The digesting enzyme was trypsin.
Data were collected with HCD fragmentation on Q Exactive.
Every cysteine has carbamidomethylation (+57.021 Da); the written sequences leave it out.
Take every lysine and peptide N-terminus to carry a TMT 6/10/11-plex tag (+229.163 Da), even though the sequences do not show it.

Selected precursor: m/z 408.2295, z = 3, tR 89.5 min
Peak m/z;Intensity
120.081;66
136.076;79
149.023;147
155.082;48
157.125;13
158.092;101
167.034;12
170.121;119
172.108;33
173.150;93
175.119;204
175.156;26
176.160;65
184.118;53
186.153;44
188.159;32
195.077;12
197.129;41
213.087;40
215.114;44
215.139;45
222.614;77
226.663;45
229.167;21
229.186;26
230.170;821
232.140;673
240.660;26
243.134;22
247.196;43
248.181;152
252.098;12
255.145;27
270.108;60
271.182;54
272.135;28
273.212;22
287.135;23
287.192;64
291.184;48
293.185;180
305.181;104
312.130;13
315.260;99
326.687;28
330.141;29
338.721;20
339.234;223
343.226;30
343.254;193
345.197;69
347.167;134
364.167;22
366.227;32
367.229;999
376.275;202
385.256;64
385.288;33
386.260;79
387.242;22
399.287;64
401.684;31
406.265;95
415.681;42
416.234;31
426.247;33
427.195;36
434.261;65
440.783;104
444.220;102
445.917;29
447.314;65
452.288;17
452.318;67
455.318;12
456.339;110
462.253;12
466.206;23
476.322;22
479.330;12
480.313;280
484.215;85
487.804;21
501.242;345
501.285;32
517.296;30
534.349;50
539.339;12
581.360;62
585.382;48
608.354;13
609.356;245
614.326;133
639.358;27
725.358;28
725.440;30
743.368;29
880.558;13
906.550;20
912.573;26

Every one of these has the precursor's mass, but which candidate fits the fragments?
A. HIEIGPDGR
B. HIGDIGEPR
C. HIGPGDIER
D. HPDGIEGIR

A = HIEIGPDGR.

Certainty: firm
Matched peaks: 155.082 internal GP; 158.092 y1-NH3; 175.119 y1; 184.118 b1 2+; 213.087 internal PD; 215.114 y2-NH3; 215.139 internal IE-CO; 222.614 y4 2+; 230.170 intact tag; 232.140 y2; 240.660 b2 2+; 243.134 internal IE; 270.108 internal GPD; 305.181 b3 2+; 330.141 y3-NH3; 339.234 a1; 347.167 y3; 367.229 b1; 427.195 y4-NH3; 444.220 y4; 452.318 a2; 480.313 b2; 484.215 y5-NH3; 501.242 y5; 581.360 a3; 609.356 b3; 614.326 y6; 725.358 y7-H2O; 743.368 y7